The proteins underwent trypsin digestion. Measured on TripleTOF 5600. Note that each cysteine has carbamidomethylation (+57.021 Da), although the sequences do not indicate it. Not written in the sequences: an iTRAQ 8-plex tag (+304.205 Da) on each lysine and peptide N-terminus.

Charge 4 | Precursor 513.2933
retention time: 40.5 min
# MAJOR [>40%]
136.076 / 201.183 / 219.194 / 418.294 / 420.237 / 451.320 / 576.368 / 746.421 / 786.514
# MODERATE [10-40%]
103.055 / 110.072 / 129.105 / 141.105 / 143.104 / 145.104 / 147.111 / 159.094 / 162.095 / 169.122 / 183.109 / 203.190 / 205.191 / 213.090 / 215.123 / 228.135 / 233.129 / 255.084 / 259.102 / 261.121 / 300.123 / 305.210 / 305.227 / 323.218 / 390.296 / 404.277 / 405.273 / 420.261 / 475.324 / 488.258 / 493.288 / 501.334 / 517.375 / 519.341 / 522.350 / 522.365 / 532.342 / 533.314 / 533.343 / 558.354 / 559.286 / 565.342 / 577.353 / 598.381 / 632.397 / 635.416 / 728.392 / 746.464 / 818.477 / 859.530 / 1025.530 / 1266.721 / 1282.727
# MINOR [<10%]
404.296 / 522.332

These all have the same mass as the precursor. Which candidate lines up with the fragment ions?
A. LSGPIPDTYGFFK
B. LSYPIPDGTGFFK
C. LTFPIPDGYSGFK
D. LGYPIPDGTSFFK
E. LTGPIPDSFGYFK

Candidate E, LTGPIPDSFGYFK. The b and y ion matches total 3 for A, 3 for B, 4 for C, 4 for D and 7 for E.

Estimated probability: 0.99
Assignments: [(451.320, "y1"), (598.381, "y2"), (818.477, "y4"), (418.294, "b1"), (519.341, "b2"), (576.368, "b3"), (786.514, "b5"), (501.334, "b2-H2O"), (558.354, "b3-H2O"), (390.296, "a1"), (136.076, "imm Y")]